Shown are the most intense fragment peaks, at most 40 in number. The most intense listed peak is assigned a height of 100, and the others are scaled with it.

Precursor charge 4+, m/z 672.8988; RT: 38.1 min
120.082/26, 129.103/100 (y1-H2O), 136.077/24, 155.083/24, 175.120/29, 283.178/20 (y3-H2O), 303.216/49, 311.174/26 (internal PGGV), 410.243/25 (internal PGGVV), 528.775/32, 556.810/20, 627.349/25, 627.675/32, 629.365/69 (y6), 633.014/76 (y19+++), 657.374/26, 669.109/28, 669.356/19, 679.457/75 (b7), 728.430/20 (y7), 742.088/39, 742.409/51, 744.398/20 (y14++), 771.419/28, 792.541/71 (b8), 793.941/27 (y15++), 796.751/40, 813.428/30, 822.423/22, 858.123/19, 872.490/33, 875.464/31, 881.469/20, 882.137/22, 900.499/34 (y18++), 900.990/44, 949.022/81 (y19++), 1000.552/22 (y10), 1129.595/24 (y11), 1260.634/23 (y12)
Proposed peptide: IGKLPIGIPGGVVVKMEGNTVTVQGPK (strong, 90%)
Modified residues: none | Molecular formula: C121H210N32O34S | Explained intensity: 50% | Cleavages seen: 10 of 26 | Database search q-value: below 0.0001 | Source protein: Large ribosomal subunit protein uL6 (rplF, A0A8S0XAN4) | Protein positions: 4-30 | Neutral mass: 2687.566 Da | Residues whose order the peaks leave open: I1-G7, G10-V12, V14-K15, G18-T20, T22-K27

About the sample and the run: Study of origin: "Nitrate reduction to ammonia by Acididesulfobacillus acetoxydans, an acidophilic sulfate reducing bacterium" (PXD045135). The origin of the sample is Acididesulfobacillus acetoxydans. Conditions of this sample: strain: DSM 29876; material: cells; medium: anoxic basal medium with glycerol and yeast extract; time: mid-exponential phase; treatment: sulfate as electron acceptor (20 mM sulfate). The protease used was trypsin. Acquisition: HCD on Orbitrap Exploris 480.